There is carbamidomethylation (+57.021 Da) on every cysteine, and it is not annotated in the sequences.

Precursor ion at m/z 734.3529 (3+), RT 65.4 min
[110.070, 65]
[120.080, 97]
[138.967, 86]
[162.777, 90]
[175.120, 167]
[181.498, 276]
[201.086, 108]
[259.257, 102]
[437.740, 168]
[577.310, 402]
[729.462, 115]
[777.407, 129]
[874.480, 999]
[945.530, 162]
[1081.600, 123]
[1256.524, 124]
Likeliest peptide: EEDARGPEATAEAPSLPGFTR
Reliability: 0.60
Other possibilities: anything else (0.40)
Observed mass: 2200.037 Da
Annotated peaks: 874.480 [y8] | 577.310 [y5] | 437.740 [y8(2+)] | 175.120 [y1] | 945.530 [y9] | 1256.524 [b12] | 201.086 [int(EA)] | 120.080 [Imm-F]

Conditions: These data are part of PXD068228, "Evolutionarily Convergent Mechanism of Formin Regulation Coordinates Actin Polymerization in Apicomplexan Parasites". Derived from Toxoplasma gondii ME49. Experimental condition: strain: ME49; extract: in-gel tryptic digest. Enzymatic digestion was performed using trypsin. Spectrometer: Orbitrap Eclipse.